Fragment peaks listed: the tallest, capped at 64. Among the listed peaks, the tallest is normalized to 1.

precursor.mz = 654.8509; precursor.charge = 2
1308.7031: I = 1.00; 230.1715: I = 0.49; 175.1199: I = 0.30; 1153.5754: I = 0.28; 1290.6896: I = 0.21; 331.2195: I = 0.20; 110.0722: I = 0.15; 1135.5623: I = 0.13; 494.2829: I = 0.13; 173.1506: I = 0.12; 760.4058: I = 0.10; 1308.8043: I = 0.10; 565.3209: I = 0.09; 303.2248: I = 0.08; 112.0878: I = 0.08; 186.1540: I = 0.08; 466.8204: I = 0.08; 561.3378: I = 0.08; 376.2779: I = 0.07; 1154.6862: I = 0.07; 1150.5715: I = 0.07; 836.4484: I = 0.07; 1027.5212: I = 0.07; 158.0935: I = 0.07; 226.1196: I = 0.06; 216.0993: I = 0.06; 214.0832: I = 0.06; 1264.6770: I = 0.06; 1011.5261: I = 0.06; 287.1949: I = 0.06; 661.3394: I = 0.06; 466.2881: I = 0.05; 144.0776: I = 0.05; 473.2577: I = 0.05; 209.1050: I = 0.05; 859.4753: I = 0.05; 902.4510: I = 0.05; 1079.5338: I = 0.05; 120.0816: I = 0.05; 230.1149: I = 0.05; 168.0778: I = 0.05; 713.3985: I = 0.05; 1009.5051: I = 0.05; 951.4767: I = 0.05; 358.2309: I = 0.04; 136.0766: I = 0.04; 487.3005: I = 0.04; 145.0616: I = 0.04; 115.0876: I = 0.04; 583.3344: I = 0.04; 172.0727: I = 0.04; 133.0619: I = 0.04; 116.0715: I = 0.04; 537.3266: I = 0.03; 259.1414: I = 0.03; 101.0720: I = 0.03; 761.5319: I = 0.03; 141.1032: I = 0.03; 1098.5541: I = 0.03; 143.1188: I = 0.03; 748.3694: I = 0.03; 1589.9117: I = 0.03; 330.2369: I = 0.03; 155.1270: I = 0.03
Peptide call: [TMT6plex]-QDTSVVTSSR
Reliability: high, 90%
Calculated monoisotopic mass: 1307.6884 Da | Error: -0.9 ppm | Explained intensity: 41% | Cleavages seen: 6 of 9 | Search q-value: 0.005 | Organism: Cupriavidus necator | Residues the ladder does not order: T3-S4, T7-S9
Peak annotations: 101.0720 immonium Q, 112.0878 immonium R-NH3, 158.0935 y1-NH3, 175.1199 y1, 230.1715 cleaved tag, 330.2369 a1, 358.2309 b1, 473.2577 b2, 661.3394 b4, 760.4058 b5, 836.4484 y8, 859.4753 b6, 951.4767 y9, 1308.7031 precursor

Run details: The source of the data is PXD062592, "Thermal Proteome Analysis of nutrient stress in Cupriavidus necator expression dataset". Sampled organism(s): Cupriavidus necator H16. Recorded for this sample: strain: H16; material: cells. The peptides result from digestion with trypsin. MS/MS acquired on Q Exactive. Charge deconvolution was applied to those fragments whose charge was readable.